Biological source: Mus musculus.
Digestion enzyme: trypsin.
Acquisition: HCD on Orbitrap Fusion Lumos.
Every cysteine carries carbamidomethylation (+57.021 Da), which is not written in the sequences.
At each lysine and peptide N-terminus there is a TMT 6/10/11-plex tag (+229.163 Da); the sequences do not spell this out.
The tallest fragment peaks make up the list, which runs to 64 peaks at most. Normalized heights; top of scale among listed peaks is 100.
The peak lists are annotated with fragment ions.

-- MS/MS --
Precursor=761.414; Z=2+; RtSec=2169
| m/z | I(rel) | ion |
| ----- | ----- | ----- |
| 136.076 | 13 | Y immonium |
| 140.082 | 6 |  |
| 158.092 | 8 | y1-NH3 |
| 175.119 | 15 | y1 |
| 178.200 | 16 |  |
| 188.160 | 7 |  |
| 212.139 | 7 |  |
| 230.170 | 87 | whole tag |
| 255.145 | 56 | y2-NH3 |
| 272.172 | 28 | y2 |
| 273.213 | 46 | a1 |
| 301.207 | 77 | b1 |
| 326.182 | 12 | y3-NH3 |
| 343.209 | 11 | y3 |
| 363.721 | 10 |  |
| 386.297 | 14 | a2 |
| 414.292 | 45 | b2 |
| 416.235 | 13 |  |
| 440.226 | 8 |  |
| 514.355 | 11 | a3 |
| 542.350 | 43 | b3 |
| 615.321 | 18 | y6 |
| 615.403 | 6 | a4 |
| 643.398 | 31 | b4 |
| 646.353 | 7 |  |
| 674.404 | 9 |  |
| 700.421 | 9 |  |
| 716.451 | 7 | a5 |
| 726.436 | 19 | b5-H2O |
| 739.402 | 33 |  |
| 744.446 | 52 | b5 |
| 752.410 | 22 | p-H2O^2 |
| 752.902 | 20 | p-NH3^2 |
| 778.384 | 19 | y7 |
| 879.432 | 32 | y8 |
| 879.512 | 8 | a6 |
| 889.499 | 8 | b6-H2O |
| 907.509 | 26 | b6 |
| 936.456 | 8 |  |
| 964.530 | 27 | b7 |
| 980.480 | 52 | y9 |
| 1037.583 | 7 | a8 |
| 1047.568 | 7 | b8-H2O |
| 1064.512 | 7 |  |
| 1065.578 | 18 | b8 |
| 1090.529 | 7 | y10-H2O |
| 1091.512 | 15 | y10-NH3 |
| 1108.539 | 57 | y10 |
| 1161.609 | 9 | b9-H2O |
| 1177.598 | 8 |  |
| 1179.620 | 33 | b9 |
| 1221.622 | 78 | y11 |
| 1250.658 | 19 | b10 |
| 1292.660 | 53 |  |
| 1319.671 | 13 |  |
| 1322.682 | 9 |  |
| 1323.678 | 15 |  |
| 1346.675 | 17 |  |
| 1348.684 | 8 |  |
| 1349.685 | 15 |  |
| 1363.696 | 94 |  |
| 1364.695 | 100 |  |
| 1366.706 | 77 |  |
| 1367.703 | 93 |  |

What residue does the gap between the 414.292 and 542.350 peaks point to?
They sit 128.058 apart, and that matches glutamine (Q) (residue mass 128.059).

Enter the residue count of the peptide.
The peptide has 12 residues.

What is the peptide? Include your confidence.
ALQTTYGTNAPR
Certainty: 0.99